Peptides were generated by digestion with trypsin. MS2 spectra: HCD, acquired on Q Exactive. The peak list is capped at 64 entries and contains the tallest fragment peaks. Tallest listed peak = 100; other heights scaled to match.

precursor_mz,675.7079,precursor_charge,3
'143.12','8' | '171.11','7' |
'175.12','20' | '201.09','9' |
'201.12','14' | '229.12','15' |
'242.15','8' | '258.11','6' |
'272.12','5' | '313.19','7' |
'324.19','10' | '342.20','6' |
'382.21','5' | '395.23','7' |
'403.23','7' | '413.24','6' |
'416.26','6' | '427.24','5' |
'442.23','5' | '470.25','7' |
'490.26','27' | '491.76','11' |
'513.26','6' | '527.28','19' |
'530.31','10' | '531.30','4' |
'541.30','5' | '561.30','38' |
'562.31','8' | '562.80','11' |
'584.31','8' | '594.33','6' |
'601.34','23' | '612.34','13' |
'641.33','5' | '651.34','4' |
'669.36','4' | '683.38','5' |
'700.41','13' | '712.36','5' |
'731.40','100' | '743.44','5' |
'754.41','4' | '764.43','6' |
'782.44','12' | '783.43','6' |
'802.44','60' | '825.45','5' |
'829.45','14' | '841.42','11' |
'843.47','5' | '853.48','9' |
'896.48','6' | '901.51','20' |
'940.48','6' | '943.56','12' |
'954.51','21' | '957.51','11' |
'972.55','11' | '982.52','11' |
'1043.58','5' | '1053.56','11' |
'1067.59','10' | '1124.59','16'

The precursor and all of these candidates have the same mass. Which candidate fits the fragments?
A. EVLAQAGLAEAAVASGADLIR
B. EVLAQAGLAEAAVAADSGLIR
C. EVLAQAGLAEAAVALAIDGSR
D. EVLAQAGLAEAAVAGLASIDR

Option D.

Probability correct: 99%
What each peak is: 731.40 -> y7+, 802.44 -> y8+, 561.30 -> y5+, 490.26 -> y4+, 175.12 -> y1+, 901.51 -> y9+, 1124.59 -> b12+, 229.12 -> b2+, 201.12 -> a2+, 612.34 -> b6+, 782.44 -> b8+, 982.52 -> b10+, 1053.56 -> b11+, 972.55 -> y10+, 324.19 -> b3-H2O+, 853.48 -> b9+, 201.09 -> internal-AE, 242.15 -> internal-AGL, 143.12 -> internal-GL-CO, 403.23 -> y3+, 313.19 -> internal-LAQ, 171.11 -> internal-GL, 395.23 -> b4-H2O+, 342.20 -> b3+, 413.24 -> b4+, 594.33 -> b6-H2O+, 764.43 -> b8-H2O+, 1043.58 -> y11+, 541.30 -> b5+, 272.12 -> internal-AEA, 651.34 -> b7-H2O+, 669.36 -> b7+